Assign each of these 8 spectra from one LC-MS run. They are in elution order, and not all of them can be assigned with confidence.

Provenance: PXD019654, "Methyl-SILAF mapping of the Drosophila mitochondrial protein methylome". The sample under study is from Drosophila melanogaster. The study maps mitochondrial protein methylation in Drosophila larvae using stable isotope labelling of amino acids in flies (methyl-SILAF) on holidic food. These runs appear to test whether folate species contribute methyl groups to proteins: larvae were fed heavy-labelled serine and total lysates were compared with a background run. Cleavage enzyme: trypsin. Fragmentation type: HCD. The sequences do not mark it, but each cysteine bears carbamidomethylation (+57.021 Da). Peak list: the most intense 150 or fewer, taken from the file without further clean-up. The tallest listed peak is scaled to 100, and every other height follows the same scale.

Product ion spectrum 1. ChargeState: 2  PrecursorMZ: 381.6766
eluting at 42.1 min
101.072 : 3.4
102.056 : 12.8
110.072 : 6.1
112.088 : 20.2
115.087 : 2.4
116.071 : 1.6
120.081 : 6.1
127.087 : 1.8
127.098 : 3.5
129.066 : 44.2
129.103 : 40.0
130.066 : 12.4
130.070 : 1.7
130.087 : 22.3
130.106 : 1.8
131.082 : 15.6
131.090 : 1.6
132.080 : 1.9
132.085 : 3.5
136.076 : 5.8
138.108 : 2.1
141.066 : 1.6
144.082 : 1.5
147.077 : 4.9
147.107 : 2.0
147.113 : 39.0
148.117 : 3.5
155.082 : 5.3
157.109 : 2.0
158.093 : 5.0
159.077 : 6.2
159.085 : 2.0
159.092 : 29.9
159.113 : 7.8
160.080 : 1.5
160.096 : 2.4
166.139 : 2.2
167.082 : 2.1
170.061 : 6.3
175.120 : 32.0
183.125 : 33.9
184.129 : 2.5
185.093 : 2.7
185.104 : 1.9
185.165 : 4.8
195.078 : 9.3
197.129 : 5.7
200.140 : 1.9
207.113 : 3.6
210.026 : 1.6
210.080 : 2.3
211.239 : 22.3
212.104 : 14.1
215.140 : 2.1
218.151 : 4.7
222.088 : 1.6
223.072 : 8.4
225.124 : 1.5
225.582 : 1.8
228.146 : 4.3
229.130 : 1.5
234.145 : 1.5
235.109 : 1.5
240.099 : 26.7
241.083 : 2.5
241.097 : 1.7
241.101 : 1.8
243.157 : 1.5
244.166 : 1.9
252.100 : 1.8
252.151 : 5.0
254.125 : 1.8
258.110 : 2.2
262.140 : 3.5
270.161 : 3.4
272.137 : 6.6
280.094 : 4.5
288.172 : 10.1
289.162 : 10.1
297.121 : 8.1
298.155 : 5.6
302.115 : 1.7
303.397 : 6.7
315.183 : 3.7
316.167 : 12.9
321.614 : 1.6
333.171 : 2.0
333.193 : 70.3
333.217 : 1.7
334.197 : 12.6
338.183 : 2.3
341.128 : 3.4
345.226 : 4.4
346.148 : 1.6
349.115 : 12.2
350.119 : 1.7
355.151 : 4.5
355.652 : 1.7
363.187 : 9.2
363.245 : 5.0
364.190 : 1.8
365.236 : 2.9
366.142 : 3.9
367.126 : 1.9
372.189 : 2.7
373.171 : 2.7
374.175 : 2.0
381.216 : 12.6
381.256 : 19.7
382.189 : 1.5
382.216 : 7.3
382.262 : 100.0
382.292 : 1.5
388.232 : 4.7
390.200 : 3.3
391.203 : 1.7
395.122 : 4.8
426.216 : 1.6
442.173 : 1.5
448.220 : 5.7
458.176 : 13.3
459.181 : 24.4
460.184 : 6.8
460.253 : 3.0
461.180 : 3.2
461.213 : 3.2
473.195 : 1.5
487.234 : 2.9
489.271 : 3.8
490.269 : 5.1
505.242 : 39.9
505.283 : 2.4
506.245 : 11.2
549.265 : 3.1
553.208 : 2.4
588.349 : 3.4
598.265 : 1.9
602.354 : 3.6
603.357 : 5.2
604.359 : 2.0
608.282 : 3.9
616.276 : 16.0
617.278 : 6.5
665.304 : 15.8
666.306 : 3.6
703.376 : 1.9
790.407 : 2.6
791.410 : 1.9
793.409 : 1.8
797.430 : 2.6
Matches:
* QENGDAK at M+1	strong
Modifications: none | Calculated mass: 760.3351 Da | Matched intensity: 15% | Bond coverage: 4 of 6 | Source protein: SH3 domain-binding glutamic acid-rich protein homolog (Sh3beta, Q9NFP5) | Protein positions: 120-126 | Observed mass: 761.339 Da (M+1 peak)
Matched peaks:
101.072	a1
102.056	imm E
129.103	y1-H2O
130.087	y1-NH3
131.090	y1-NH3 iso1
147.113	y1
148.117	y1 iso1
200.140	y2-H2O
218.151	y2
240.099	b2-H2O
241.083	b2-NH3
241.101	b2-H2O iso1
258.110	b2
372.189	y4-H2O
373.171	y4-NH3
390.200	y4
391.203	y4 iso1

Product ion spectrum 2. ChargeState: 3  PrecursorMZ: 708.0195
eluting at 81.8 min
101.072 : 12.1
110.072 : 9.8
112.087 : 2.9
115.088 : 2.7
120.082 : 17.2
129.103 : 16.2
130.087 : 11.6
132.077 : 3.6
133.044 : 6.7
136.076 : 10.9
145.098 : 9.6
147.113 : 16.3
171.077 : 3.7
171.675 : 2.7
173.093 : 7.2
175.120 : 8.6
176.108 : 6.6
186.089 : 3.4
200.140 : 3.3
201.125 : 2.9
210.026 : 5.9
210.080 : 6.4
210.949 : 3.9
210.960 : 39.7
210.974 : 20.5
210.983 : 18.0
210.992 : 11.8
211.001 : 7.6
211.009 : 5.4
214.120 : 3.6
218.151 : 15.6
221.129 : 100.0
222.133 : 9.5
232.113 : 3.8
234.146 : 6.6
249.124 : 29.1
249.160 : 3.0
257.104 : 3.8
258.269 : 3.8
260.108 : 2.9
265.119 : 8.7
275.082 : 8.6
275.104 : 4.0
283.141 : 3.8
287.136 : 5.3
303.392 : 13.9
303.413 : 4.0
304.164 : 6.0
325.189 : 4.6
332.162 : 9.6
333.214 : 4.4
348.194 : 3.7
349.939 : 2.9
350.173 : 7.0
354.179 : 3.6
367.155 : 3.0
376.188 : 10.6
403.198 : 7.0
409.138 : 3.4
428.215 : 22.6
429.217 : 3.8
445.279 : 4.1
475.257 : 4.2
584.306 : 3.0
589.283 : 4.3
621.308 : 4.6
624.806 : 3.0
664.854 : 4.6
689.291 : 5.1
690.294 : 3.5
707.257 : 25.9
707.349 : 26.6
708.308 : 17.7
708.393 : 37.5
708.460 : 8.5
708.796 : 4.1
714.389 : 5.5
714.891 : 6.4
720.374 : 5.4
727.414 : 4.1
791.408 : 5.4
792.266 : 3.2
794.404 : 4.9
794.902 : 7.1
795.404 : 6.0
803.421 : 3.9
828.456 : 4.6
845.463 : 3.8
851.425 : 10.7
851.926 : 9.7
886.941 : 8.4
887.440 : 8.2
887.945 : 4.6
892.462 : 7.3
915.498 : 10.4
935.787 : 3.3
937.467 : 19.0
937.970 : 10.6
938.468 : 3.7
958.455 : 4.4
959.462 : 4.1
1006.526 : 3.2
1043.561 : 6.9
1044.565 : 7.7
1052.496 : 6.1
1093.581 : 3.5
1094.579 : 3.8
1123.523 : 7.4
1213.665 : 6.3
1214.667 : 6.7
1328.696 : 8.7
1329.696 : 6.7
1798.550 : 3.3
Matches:
* TFTANCVN[Deamidated]GIQANRENIAK	strong
Modifications: deamidation on N8 | Calculated mass: 2121.0273 Da | Matched intensity: 47% | Bond coverage: 12 of 18 | Source protein: fumarate hydratase (Fum1, Q8SXM1) | Protein positions: 414-432 | Observed mass: 2121.037 Da
Matched peaks:
101.072	imm Q
112.087	imm R-NH3
120.082	imm F
129.103	y1-H2O
130.087	y1-NH3
133.044	imm C(cam)
147.113	y1
200.140	y2-H2O
201.125	y2-NH3
218.151	y2
221.129	a2
222.133	a2 iso1
249.124	b2
287.136	internal-TAN
332.162	b3-H2O
350.173	b3
403.198	b4-H2O
428.215	internal-ENIA
429.217	internal-ENIA iso1
445.279	y4
664.854	y12²⁺
714.389	y13²⁺
714.891	y13²⁺ iso1
794.404	y14²⁺
794.902	y14²⁺ iso1
795.404	y14²⁺ iso2
851.425	y15²⁺
851.926	y15²⁺ iso1
886.941	y16²⁺
887.440	y16²⁺ iso1
887.945	y16²⁺ iso2
915.498	y8
937.467	y17²⁺
937.970	y17²⁺ iso1
938.468	y17²⁺ iso2
1043.561	y9
1044.565	y9 iso1
1213.665	y11
1214.667	y11 iso1
1328.696	y12
1329.696	y12 iso1

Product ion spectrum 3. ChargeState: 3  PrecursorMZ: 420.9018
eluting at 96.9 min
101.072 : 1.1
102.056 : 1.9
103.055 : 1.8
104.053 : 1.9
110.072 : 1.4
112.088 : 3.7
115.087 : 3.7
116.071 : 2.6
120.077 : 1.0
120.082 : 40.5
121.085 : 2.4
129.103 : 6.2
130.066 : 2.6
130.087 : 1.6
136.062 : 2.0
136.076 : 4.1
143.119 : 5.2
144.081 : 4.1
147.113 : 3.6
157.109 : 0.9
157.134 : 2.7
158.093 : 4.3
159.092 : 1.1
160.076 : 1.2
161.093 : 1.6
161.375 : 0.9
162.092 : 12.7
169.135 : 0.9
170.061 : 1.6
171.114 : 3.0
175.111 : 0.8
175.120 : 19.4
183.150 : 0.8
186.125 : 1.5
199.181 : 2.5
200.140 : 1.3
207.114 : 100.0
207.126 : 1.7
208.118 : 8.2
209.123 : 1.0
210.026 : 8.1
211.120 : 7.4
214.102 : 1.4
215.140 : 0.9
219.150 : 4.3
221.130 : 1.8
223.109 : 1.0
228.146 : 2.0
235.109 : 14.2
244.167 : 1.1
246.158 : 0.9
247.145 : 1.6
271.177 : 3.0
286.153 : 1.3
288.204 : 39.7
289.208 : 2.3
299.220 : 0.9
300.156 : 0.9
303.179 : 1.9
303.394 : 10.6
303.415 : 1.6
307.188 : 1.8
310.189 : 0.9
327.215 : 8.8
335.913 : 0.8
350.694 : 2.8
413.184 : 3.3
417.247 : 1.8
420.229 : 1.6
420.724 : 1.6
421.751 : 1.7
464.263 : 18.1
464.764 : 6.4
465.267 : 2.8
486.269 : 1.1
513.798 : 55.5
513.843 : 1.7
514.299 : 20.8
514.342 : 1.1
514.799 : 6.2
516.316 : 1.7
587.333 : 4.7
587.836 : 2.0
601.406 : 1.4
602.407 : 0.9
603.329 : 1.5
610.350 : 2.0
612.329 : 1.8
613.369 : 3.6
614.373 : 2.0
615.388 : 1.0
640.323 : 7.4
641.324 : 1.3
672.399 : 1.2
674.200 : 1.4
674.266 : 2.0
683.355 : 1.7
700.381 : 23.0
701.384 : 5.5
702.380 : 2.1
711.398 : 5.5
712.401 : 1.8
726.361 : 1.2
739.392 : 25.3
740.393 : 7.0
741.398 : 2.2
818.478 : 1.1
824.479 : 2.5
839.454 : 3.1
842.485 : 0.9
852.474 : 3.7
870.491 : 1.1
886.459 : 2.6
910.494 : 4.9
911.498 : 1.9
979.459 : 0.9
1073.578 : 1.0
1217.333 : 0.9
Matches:
* SFVARPWEIR	very strong
Modifications: none | Calculated mass: 1259.6775 Da | Matched intensity: 68% | Bond coverage: 8 of 9 | Observed mass: 1259.684 Da | Peptide ends: one end was not made by the enzyme
Matched peaks:
102.056	imm E
112.088	imm R-NH3
120.082	imm F
121.085	imm F iso1
143.119	internal-VA-CO
157.109	y1-H2O
158.093	y1-NH3
159.092	imm W
171.114	internal-VA
175.120	y1
207.114	a2
208.118	a2 iso1
209.123	a2 iso2
219.150	internal-FV-CO
228.146	internal-AR
235.109	b2
247.145	internal-FV
271.177	y2-NH3
288.204	y2
289.208	y2 iso1
327.215	internal-VAR
350.694	y5²⁺
413.184	internal-PWE
417.247	y3
464.263	y7²⁺
464.764	y7²⁺ iso1
465.267	y7²⁺ iso2
513.798	y8²⁺
514.299	y8²⁺ iso1
514.799	y8²⁺ iso2
587.333	y9²⁺
587.836	y9²⁺ iso1
603.329	y4
683.355	y5-NH3
700.381	y5
701.384	y5 iso1
839.454	y6-NH3
910.494	y7-NH3
911.498	y7-NH3 iso1

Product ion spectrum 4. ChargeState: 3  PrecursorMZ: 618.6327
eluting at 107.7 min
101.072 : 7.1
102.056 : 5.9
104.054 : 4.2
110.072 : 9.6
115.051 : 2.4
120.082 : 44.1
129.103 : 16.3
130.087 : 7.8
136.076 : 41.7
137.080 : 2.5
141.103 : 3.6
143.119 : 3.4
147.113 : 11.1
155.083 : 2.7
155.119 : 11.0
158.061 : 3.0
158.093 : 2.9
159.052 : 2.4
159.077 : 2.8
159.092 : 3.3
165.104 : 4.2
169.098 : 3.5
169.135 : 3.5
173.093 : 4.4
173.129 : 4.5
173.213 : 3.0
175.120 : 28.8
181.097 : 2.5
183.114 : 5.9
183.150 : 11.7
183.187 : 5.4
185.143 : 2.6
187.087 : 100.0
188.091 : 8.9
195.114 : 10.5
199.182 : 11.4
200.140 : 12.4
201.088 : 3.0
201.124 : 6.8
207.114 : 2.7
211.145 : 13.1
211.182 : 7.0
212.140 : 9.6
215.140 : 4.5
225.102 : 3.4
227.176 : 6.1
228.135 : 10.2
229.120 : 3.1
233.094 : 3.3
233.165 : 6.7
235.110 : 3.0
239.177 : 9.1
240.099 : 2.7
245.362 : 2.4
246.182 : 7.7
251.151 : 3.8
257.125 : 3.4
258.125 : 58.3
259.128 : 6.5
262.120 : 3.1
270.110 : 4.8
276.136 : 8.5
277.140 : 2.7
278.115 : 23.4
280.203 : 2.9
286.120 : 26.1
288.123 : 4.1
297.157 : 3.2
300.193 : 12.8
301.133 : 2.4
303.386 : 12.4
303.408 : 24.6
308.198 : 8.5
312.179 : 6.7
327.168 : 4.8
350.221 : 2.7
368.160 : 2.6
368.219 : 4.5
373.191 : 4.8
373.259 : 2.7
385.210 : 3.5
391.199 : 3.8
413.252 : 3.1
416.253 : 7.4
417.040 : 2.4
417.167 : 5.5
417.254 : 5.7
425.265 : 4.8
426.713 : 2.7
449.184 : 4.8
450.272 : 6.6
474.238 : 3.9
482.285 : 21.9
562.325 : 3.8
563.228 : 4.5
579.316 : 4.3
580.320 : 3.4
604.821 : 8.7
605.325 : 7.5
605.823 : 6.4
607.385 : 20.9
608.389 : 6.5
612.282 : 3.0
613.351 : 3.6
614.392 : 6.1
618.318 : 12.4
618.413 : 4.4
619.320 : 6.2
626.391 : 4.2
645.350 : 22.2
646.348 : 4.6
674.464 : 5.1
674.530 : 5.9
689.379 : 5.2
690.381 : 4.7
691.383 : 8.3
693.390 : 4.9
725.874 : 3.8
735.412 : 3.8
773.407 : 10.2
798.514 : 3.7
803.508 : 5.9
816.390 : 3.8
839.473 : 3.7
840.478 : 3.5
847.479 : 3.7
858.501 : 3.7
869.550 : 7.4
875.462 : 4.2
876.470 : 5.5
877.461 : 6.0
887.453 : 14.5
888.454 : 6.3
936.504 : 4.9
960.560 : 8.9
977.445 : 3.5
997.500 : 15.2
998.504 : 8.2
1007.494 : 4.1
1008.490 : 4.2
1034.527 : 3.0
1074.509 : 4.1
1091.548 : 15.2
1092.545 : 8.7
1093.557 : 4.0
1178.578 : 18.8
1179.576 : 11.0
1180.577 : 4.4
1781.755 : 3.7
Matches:
* [Formyl]-WAYNLSGFNQYGLHR	strong
Modifications: formylation on the N-terminus | Calculated mass: 1852.8645 Da | Matched intensity: 49% | Bond coverage: 13 of 14 | Source protein: Cytochrome b-c1 complex subunit 7 (UQCR-14, Q9VXI6) | Protein positions: 19-33 | Observed mass: 1852.876 Da
Matched peaks:
101.072	imm Q
110.072	imm H
120.082	imm F
136.076	imm Y
137.080	imm Y iso1
158.093	y1-NH3
159.092	imm W
173.129	internal-LS-CO
175.120	y1
183.114	internal-LS-H2O
187.087	a1
188.091	a1 iso1
200.140	internal-NL-CO
201.124	internal-LS
207.114	internal-AY-CO
228.135	internal-NL
235.110	internal-AY
251.151	internal-LH
258.125	a2
259.128	a2 iso1
262.120	internal-FN
278.115	internal-YN
286.120	b2
312.179	y2
391.199	internal-YNL
425.265	y3
449.184	b3
482.285	y4
563.228	b4
645.350	y5
646.348	y5 iso1
773.407	y6
887.453	y7
888.454	y7 iso1
1034.527	y8
1074.509	y9-NH3
1091.548	y9
1092.545	y9 iso1
1093.557	y9 iso2
1178.578	y10
1179.576	y10 iso1
1180.577	y10 iso2

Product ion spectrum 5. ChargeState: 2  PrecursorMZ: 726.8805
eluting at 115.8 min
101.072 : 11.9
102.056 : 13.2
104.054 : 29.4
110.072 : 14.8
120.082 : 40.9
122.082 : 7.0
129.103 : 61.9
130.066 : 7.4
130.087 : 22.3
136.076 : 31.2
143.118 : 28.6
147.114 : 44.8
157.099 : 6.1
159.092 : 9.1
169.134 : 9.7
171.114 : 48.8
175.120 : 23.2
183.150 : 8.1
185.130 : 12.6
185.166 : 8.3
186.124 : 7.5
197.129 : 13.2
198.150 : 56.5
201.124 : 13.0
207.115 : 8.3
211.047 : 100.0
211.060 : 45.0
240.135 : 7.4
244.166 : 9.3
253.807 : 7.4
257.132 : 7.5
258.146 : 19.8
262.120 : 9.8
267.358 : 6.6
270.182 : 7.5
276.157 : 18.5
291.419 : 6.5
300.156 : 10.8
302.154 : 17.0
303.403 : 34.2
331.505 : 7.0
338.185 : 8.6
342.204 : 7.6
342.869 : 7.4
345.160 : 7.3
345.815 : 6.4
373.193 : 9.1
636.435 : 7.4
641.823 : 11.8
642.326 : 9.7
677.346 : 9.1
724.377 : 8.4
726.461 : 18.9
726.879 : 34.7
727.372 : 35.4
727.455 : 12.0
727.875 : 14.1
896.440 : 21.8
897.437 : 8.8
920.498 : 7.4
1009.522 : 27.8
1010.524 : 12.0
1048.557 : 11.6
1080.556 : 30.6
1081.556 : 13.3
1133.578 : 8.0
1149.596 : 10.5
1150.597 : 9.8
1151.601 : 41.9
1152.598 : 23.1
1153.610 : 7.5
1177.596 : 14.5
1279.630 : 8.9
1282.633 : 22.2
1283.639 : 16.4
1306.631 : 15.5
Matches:
* VAMAALEVLQEEK + a sodium ion in place of a proton (+21.982 Da) (site open)	strong
Source protein: Ornithine aminotransferase, mitochondrial (Oat, Q9VW26) | Protein positions: 326-338 | Observed mass: 1451.746 Da
Matched peaks:
101.072	imm Q
102.056	imm E
104.054	imm M
129.103	y1-H2O
130.087	y1-NH3
143.118	a2
147.114	y1
171.114	b2
258.146	y2-H2O
276.157	y2
302.154	b3
345.160	internal-AMAA
373.193	b4
641.823	y11²⁺
642.326	y11²⁺ iso1
677.346	y12²⁺
726.879	prec²⁺
896.440	y7
897.437	y7 iso1
920.498	b9
1009.522	y8
1010.524	y8 iso1
1048.557	b10
1080.556	y9
1081.556	y9 iso1
1133.578	y10-H2O
1149.596	a11
1150.597	a11 iso1
1151.601	y10
1152.598	y10 iso1
1153.610	y10 iso2
1177.596	b11
1282.633	y11
1283.639	y11 iso1
1306.631	b12

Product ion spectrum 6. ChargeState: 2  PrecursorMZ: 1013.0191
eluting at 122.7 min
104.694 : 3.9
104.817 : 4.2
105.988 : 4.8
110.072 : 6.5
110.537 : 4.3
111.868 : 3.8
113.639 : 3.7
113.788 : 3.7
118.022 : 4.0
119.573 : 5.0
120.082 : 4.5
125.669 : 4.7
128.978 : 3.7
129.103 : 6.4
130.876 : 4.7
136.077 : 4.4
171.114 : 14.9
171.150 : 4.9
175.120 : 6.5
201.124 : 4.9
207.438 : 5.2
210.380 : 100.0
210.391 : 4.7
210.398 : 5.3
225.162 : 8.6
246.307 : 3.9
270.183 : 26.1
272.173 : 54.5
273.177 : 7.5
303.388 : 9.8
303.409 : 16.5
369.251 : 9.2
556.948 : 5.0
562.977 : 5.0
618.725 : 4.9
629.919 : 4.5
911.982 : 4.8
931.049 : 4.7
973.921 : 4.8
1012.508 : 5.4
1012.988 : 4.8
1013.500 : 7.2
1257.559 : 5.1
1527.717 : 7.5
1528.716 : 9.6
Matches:
* AVVVQPGYGVEYDFIDPR at M+1	moderate
Observed mass: 2024.024 Da (M+1 peak)
Matched peaks:
120.082	imm F
136.077	imm Y
171.114	b2
175.120	y1
270.183	b3
272.173	y2
273.177	y2 iso1
369.251	b4
1012.508	prec²⁺
1527.717	y13
1528.716	y13 iso1

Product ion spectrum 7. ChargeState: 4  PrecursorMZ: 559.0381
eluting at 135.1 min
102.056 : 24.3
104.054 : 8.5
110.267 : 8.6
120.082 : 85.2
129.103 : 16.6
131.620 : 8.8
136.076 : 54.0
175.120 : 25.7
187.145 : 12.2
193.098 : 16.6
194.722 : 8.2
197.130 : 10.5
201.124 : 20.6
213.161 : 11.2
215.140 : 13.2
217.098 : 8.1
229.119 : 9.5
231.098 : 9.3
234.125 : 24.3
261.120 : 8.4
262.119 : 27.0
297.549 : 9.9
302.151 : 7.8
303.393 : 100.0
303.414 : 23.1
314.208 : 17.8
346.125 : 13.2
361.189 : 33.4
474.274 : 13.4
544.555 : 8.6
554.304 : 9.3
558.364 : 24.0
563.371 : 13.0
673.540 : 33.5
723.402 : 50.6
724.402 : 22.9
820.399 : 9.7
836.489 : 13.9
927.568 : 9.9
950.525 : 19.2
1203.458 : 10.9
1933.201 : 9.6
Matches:
* NFVLTEDLEGYNICFLKR at M+2	strong
Modifications: only the fixed ones | Calculated mass: 2230.1092 Da | Matched intensity: 62% | Bond coverage: 8 of 17 | Observed mass: 2232.123 Da (M+2 peak)
Matched peaks:
102.056	imm E
120.082	imm F
136.076	imm Y
175.120	y1
187.145	internal-LT-CO
197.130	internal-LT-H2O
201.124	internal-DL-CO
213.161	internal-VL
215.140	internal-LT
229.119	internal-DL
231.098	internal-TE
234.125	a2
262.119	b2
314.208	internal-VLT
346.125	internal-TED
361.189	b3
474.274	b4
563.371	y4
723.402	y5
724.402	y5 iso1
820.399	y13-NH3²⁺
836.489	y6
950.525	y7

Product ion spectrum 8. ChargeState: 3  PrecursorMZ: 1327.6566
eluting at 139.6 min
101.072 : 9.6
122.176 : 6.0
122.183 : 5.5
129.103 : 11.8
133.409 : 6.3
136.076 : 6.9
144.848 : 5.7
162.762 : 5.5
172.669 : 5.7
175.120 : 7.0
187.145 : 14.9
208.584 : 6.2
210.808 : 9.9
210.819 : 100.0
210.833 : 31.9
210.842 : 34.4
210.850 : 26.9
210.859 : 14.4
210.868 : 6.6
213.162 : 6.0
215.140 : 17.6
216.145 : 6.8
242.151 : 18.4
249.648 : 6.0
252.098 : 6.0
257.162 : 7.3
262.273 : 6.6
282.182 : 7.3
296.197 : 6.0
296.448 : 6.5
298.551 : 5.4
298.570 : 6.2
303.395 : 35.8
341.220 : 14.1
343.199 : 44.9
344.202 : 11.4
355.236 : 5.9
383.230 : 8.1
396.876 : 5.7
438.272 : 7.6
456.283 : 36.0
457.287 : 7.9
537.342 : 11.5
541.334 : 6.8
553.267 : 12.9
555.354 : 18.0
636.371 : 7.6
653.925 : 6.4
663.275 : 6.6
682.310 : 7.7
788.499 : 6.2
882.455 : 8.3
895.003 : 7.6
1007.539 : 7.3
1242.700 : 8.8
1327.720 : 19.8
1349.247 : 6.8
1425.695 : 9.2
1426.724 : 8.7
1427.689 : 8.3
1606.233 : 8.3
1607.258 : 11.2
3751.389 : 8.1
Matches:
* TIQLVVNPN[Deamidated]GNVGFTYEHSPAEGQPIAMMMDYVVQK at M+2	very weak
* TIQLVVNPNGNVGFTYEHSPAEGQPIAMMMDYVVQK at M+3	very weak
* TIQLVVNPNGN[Deamidated]VGFTYEHSPAEGQPIAMMMDYVVQK at M+2	very weak
Either deamidation, or the instrument picked a heavier isotope.
Observed mass: 3979.948 Da (M+2 peak)
Matched peaks for the first candidate:
101.072	imm Q
129.103	y1-H2O
136.076	imm Y
187.145	a2
215.140	b2
216.145	b2 iso1
257.162	y2-H2O
282.182	internal-PIA
341.220	internal-QLV
343.199	b3
344.202	b3 iso1
355.236	internal-IQL
438.272	b4-H2O
456.283	b4
457.287	b4 iso1
537.342	b5-H2O
555.354	b5
636.371	y5
882.455	y7
1425.695	y12
1606.233	y29²⁺